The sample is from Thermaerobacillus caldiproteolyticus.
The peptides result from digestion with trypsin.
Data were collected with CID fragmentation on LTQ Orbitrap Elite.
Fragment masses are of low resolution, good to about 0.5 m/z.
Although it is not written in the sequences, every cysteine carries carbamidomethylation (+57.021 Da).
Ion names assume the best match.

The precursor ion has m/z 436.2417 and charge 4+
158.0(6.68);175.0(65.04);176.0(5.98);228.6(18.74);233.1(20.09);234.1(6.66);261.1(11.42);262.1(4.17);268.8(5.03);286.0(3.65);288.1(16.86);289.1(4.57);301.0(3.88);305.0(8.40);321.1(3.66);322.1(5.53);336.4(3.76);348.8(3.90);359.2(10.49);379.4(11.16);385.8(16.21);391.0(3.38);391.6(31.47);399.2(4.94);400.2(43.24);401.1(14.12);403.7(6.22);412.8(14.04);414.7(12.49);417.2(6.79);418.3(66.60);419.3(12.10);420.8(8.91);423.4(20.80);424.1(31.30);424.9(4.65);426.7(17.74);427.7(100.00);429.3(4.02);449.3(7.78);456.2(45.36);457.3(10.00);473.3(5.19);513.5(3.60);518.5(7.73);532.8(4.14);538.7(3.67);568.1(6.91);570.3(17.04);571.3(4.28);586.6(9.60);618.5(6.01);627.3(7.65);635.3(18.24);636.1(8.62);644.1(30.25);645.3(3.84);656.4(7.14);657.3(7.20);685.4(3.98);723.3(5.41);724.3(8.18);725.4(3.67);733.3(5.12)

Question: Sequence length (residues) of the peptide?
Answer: Peptide length = 15 residues.

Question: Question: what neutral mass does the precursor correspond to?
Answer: 1740.938 Da, found by subtracting 1.00728 from the m/z and multiplying the difference by 4.

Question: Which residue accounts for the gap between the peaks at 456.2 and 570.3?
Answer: It works out to 114.1, which fits asparagine (N) (residue mass 114.0).

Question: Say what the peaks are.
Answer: 175.0 is y1 +R; 288.1 is y2 +I; 359.2 is y3 +A; 456.2 is y4 +P; 228.6 is y4 2+; 570.3 is y5 +N; 685.4 is y6 +D; 400.2 is y7 2+ +N; 412.8 is y11 3+; 403.7 is b7 2+; 644.1 is b11 2+; 158.0 is y1-NH3; 635.3 is b11-NH3 2+ or b11-H2O 2+; 457.3 is y4 isotope; 571.3 is y5 isotope

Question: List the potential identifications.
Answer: KLHQTVVHNDNPAIR
P(correct): 99%

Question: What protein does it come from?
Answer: Large ribosomal subunit protein uL30 (rpmD, A0A7W0C0G1), residues 31 to 45.

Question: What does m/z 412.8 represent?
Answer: The annotation at m/z 412.8 is y11 3+, which stands for the last 11 residues (TVVHNDNPAIR), charge 3+.

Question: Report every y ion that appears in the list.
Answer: y1, y2, y3, y4, y5, y6, y7 and y11.